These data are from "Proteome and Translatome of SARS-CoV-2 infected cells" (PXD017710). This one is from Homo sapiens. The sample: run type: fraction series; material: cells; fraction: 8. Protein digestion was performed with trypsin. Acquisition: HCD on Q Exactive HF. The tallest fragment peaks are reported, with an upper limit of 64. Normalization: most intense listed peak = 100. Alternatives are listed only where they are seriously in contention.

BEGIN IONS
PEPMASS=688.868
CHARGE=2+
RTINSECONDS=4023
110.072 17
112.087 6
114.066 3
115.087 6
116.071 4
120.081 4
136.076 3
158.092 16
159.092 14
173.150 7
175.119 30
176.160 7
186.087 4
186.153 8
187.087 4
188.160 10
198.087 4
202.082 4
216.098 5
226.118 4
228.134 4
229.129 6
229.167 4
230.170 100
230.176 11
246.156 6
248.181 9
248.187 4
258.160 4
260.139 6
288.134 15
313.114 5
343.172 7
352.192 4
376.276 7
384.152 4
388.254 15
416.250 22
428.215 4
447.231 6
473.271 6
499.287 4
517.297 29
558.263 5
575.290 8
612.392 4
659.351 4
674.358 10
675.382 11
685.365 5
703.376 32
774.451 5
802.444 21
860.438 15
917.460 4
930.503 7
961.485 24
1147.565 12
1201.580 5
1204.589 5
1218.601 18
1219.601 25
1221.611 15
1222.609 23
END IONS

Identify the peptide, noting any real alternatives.
(tmt)-WTWVQSNAR
Est. probability: 99%

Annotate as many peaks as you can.
112.087 is imm R-17, 158.092 is y1-17, 159.092 is imm W, 175.119 is y1, 186.087 is int. NA, 198.087 is int. QS-18, 202.082 is int. SN, 216.098 is int. QS, 228.134 is int. VQ, 229.129 is y2-17, 230.170 is intact tag, 246.156 is y2, 260.139 is int. TW-28, 288.134 is int. TW, 343.172 is y3-17, 388.254 is a1, 416.250 is b1, 447.231 is y4, 499.287 is b2-18, 517.297 is b2, 558.263 is y5-17, 575.290 is y5, 674.358 is y6, 675.382 is a3, 685.365 is b3-18, 703.376 is b3, 774.451 is a4, 802.444 is b4, 860.438 is y7, 930.503 is b5, 961.485 is y8

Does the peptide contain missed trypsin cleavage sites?
Count: 0.

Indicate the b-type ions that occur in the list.
b1, b2, b3, b4 and b5.

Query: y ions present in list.
y1, y2, y4, y5, y6, y7 and y8.